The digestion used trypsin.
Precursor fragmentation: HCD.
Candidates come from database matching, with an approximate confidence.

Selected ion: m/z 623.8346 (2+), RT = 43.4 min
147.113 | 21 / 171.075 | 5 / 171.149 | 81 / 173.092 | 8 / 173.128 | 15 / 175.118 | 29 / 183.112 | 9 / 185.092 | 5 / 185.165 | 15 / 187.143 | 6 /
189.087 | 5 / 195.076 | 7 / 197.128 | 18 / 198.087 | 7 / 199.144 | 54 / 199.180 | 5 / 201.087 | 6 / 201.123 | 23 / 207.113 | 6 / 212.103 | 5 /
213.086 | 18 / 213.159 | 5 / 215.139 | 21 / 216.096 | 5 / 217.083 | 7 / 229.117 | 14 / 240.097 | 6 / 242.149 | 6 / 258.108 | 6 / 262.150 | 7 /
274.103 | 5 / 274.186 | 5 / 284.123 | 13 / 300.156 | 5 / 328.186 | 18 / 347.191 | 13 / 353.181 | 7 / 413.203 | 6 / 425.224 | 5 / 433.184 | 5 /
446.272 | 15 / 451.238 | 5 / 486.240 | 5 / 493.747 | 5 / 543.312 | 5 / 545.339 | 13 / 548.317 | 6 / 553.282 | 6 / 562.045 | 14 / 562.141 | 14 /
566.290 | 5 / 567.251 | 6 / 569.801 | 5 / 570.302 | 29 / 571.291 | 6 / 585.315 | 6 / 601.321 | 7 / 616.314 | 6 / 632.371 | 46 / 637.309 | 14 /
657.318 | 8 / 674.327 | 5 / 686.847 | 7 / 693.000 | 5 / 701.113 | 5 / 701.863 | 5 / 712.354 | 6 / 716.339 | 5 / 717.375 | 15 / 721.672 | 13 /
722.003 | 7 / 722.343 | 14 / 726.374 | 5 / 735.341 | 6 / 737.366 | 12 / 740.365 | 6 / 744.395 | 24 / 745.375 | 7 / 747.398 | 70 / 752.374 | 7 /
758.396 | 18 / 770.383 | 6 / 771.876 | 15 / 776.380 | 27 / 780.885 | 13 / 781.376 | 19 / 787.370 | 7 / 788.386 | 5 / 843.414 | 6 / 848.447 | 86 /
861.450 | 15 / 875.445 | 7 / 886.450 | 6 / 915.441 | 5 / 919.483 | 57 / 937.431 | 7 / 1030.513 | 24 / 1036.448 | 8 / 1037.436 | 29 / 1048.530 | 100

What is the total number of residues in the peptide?
Number of residues: 12.

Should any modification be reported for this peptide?
Yes, it bears deamidation on N6.

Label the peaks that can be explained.
y1 175.118, y2 274.186, y4 446.272, y5 545.339, y6 632.371, y7 747.398, y8 848.447, y9 919.483, y10 1048.530, b2 199.144, b3 328.186, y9-H2O 2+ 451.238, y10-H2O 1030.513, a2 171.149, AT internal 173.092, VT-CO internal 173.128, VT-H2O internal 183.112, TN[Deamidated]-CO internal 189.087, EA internal 201.087, VT internal 201.123, TN[Deamidated] internal 217.083, VE internal 229.117, VEA internal 300.156

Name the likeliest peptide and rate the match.
VVEATN[Deamidated]SVTAVR
Chance of being right: 0.99

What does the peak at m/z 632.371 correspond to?
mz=632.371; ion=y6; description=the last 6 residues (SVTAVR), charge 1+

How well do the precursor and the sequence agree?
That is an error of -1.5 ppm, since the calculated m/z is 623.8355.

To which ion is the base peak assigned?
The annotation at m/z 1048.530 is y10, which stands for the last 10 residues (EATNSVTAVR), charge 1+.